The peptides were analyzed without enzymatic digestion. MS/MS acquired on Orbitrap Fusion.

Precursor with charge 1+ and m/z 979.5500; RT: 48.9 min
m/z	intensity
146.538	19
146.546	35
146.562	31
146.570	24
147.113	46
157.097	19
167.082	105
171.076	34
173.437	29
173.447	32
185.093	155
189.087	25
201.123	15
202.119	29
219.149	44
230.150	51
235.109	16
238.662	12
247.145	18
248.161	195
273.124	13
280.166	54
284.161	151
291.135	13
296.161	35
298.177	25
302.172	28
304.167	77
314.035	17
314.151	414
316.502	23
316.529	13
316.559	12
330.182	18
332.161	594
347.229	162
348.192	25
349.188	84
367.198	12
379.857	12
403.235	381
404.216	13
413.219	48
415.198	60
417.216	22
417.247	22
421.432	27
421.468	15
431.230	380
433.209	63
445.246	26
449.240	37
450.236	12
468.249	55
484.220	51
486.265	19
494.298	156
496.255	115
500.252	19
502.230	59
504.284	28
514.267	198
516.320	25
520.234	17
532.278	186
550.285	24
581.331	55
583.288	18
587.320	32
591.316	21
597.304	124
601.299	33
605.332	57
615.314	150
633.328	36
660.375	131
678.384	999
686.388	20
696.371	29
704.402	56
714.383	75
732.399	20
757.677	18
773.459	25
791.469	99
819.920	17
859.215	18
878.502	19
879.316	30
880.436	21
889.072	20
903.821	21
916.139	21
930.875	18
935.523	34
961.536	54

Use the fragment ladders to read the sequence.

Neutral mass 978.543 Da (precursor m/z 979.5500, 1+).

The y series is read from the C-terminus and starts from water plus a proton (19.018):
y1 147.113: +128.095 = K
y2 248.161: +101.048 = T
y3 347.229: +99.068 = V
y4 494.298: +147.069 = F
y5 581.331: +87.033 = S
y6 678.384: +97.053 = P
y7 791.469: +113.085 = L/I
y8 878.502: +87.033 = S
Intact peptide (MH+) less the final y ion: 101.05 = T

Stepping through the b ions from the N-terminus, beginning from a proton (1.007):
b2 189.087: +188.080 = perhaps G + M, or S + T (order unknown)
b3 302.172: +113.085 = L/I
b? 633.328: +331.156 = an open gap
b? 732.399: +99.071 = V
From the end of the b ladder to the whole peptide (MH+, less water): 229.14 = perhaps K + T (order unknown)

We match the spectrum to TSLPSFVTK, calculated mass 978.539 Da. The steps do not tell L from I, so the letters chosen there are not shown by the ladders.

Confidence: very strong, 99%
Matched peaks: y1 147.113, b2 189.087, y2-H2O 230.150, y2 248.161, int(SLP-H2O) 280.166, int(SLP) 298.177, b3 302.172, int(PSF-H2O) 314.151, int(FVT-H2O) 330.182, int(PSF) 332.161, y3 347.229, int(FVT) 348.192, int(PSFV) 431.230, int(LPSF) 445.246, b5-H2O 468.249, y4 494.298, int(PSFVT) 532.278, y5 581.331, a6 605.332, b6-H2O 615.314, b6 633.328, y6-H2O 660.375, y6 678.384, a7 704.402, b7-H2O 714.383, b7 732.399, y7-H2O 773.459, y7 791.469, y8 878.502, prec-H2O 961.536